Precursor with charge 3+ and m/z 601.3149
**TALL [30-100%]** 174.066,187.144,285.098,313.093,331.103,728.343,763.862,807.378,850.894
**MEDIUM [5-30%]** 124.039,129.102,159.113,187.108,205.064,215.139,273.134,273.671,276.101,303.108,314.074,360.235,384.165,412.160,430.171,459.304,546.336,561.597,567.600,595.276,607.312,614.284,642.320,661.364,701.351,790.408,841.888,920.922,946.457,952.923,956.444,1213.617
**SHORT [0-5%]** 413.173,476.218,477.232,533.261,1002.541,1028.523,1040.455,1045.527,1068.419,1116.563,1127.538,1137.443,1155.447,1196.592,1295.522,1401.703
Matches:
1) TLSVSTPAVDNNEAQKK, 0.90
Modified residues: none | Molecular formula: C75H128N22O29 | Calculated monoisotopic mass: 1800.9218 Da | Precursor mass error: +0.6 ppm | Intensity explained: 19% | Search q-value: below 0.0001 | Source protein: RNA-binding protein 26 (Rbm26, Q6NZN0) | Location: 715-731 | Precursor neutral mass: 1800.923 Da
Peaks accounted for: 946.457 (y8) | 1045.527 (y9) | 1116.563 (y10) | 1213.617 (y11) | 607.312 (y11²⁺) | 1401.703 (y13) | 701.351 (y13²⁺) | 215.139 (b2) | 129.102 (y1-H2O) | 1196.592 (y11-NH3) | 187.144 (a2)

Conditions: The sample material stems from Mus musculus. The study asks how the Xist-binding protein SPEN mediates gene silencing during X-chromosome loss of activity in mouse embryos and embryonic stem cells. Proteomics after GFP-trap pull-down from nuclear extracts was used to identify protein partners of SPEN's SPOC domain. Recorded for this sample: material: nuclear extract; extract: GFP-trap immunoprecipitate. Digestion protease: trypsin. How were the spectra acquired? On Q Exactive HF-X, using HCD.